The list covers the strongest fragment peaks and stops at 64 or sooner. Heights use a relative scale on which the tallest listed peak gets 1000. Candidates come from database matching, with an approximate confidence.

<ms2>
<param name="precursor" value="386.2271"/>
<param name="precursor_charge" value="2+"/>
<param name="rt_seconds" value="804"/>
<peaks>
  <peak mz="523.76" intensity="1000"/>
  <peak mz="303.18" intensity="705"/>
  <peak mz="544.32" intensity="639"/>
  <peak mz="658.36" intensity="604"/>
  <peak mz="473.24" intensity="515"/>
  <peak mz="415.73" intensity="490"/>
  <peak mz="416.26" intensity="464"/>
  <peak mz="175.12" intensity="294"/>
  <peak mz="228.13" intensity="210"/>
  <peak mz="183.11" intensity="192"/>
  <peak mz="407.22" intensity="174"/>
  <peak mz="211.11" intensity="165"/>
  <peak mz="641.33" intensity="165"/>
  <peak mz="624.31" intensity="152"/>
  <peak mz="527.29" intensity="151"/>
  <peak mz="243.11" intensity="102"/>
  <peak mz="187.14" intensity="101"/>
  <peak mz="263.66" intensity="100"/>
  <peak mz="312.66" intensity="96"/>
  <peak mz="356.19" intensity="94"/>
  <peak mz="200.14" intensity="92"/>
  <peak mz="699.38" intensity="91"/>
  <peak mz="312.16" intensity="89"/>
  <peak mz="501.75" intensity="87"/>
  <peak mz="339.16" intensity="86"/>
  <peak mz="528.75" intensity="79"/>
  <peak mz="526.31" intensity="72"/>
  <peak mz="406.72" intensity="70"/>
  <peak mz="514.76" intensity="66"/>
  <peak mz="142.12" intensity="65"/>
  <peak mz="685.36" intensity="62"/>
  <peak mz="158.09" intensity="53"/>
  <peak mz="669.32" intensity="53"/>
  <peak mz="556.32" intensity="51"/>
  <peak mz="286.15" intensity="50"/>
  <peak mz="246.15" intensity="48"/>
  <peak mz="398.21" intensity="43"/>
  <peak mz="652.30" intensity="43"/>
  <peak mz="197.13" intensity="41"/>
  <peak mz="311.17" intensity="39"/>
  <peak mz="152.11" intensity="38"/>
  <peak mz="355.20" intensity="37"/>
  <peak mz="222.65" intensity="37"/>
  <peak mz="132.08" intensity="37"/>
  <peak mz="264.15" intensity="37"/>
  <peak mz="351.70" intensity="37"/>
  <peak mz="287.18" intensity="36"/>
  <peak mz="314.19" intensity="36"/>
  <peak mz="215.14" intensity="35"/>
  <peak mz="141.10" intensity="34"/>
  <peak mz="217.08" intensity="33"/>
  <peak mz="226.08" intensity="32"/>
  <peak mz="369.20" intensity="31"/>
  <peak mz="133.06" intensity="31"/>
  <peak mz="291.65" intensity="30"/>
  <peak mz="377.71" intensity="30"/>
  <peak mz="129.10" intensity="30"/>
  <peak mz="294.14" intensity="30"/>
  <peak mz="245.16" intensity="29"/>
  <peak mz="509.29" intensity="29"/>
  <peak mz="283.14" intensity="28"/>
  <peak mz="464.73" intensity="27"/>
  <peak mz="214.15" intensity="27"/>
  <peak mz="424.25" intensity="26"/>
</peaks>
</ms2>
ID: LNQLGAR (confidence 0.99)
Modifications: none; Mass error: -0.3 ppm; Matched intensity: 47%; Cleavages seen: 6 of 6; Protein: RING-type domain-containing protein (CELE_T20F5.6, P91482); Neutral mass: 770.440 Da
Fragment assignments: {"158.09": "y1-NH3", "175.12": "y1", "200.14": "a2", "211.11": "b2-NH3", "228.13": "b2", "243.11": "internal NQ", "246.15": "y2", "286.15": "y3-NH3", "303.18": "y3", "339.16": "b3-NH3", "356.19": "b3", "377.71": "parent-NH3++", "416.26": "y4", "527.29": "y5-NH3", "544.32": "y5", "641.33": "y6-NH3", "658.36": "y6"}

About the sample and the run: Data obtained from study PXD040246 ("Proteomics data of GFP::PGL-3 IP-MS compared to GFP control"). Origin (species): Caenorhabditis elegans. Sample conditions: material: embryos; treatment: heat stress (26 °C); extract: GFP-Trap immunoprecipitation. For digestion, trypsin was used. Instrument: Orbitrap Exploris 480, HCD.